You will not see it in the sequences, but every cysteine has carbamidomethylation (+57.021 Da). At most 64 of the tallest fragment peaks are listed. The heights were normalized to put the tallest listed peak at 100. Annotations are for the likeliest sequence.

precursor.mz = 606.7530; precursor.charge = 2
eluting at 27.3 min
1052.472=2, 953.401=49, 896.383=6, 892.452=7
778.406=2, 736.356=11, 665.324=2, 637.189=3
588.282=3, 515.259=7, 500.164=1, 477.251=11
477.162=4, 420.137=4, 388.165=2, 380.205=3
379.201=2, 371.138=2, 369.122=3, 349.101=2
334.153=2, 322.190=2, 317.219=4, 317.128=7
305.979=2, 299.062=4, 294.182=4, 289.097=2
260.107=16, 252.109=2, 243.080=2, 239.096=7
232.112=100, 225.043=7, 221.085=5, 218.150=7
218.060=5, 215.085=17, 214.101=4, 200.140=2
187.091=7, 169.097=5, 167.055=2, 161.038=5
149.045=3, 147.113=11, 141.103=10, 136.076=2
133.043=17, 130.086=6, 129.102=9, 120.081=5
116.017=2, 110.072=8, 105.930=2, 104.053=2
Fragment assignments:
m/z 147.113: y1 +K
m/z 218.150: y2 +A
m/z 317.219: y3 +V
m/z 477.251: y4 +C
m/z 736.356: y6 +MQ
m/z 896.383: y7 +C
m/z 953.401: y8 +G
m/z 1052.472: y9 +V
m/z 260.107: b2 +CV
m/z 317.128: b3 +G
m/z 477.162: b4 +C
m/z 129.102: y1-H2O
m/z 130.086: y1-NH3
m/z 200.140: y2-H2O
m/z 588.282: y5-NH3
m/z 133.043: a1
m/z 232.112: a2
m/z 218.060: int. GC
m/z 289.097: int. QC
m/z 349.101: int. GCM
m/z 388.165: int. QCV
m/z 420.137: int. CMQ
m/z 104.053: Imm-M
Likeliest peptide: CVGCMQCVAK (prob. 99%)
Mods: only the fixed ones; Monoisotopic mass: 1211.4919 Da; Backbone bonds with an ion: 8 of 9; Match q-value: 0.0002; From protein: Ion-translocating oxidoreductase complex subunit B (rnfB, Q18B01); Precursor neutral mass: 1211.491 Da; Order taken from the database: M5-Q6

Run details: The sample analysed here came from Clostridioides difficile 630. The sample: strain: 630; material: spores; extract: total spore proteins, urea 8 M. Digestion was done with trypsin. The spectra come from Q Exactive HF, and fragmentation was by HCD.